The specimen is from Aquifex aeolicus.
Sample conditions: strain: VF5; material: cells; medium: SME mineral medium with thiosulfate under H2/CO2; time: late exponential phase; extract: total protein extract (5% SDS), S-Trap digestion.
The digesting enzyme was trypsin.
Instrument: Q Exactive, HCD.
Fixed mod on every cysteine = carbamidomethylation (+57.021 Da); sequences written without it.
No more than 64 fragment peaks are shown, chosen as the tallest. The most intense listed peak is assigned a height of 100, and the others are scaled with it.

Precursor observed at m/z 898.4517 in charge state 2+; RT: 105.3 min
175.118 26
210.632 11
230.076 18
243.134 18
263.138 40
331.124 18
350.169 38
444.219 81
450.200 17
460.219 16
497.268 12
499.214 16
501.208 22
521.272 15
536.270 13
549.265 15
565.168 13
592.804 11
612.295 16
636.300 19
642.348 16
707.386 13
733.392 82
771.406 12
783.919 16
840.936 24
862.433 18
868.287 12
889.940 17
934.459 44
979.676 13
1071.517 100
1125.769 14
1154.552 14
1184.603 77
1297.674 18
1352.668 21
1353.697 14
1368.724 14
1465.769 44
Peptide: DNTPAIIHYEVVPGDR
Probability correct: 99%
PTMs: none; Molecular formula: C79H122N22O26; Calculated mass: 1794.8901 Da; Precursor mass error: -0.7 ppm; Share of listed intensity explained: 70%; Bond coverage: 12 of 15; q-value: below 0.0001; Species: Aquifex aeolicus; Precursor neutral mass: 1794.889 Da; Residues the ladder does not order: P13-D15
Assigned peaks: y1 (175.118) | b2 (230.076) | b3 (331.124) | y4 (444.219) | b5 (499.214) | y9++ (536.270) | y10++ (592.804) | b6 (612.295) | y6 (642.348) | y13++ (733.392) | y7 (771.406) | y14++ (783.919) | y15++ (840.936) | b8 (862.433) | p-NH3++ (889.940) | y8 (934.459) | y9 (1071.517) | b10 (1154.552) | y10 (1184.603) | y11 (1297.674) | b12 (1352.668) | y12 (1368.724) | y13 (1465.769)